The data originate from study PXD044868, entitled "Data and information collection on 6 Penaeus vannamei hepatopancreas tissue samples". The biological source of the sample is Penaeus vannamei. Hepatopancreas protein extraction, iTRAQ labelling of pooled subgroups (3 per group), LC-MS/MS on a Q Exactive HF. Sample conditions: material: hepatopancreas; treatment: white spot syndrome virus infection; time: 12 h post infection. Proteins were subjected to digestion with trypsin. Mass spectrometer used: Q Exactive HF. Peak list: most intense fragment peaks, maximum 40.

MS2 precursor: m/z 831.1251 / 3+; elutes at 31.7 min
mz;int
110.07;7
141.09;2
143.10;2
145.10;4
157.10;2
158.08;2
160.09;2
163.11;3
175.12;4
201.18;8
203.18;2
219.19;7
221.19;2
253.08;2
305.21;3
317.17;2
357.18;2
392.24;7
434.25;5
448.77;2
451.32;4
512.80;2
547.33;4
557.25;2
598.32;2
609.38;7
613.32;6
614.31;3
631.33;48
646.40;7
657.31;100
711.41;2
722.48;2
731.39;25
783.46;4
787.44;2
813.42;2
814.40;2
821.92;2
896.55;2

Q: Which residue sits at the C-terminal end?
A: Lysine, i.e. K.

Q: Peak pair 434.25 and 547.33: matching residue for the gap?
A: With a residue mass of 113.08, leucine or isoleucine (L/I) matches the gap of 113.08.

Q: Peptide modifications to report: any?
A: Yes (an iTRAQ 8-plex tag on the N-terminus, carbamidomethylation on C10 and an iTRAQ 8-plex tag on K17).

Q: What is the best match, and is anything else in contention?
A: [iTRAQ8plex]-EIVHIQTGQC[Carbamidomethyl]GNQIGTK[iTRAQ8plex] [very strong]

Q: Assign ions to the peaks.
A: immonium H 110.07, whole tag 305.21, b4 2+ 392.24, b1 434.25, b5 2+ 448.77, y1 451.32, b6 2+ 512.80, b2 547.33, y3 609.38, b3 646.40, y4 722.48, b4 783.46, b5 896.55

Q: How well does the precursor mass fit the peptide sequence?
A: The deviation from the calculated m/z of 831.1231 is +2.4 ppm.

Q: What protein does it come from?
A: Tubulin beta chain (C7M84_018077, A0A423SID4), residues 3 to 19 (shared; other genes: 2).

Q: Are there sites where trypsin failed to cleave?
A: The peptide contains none.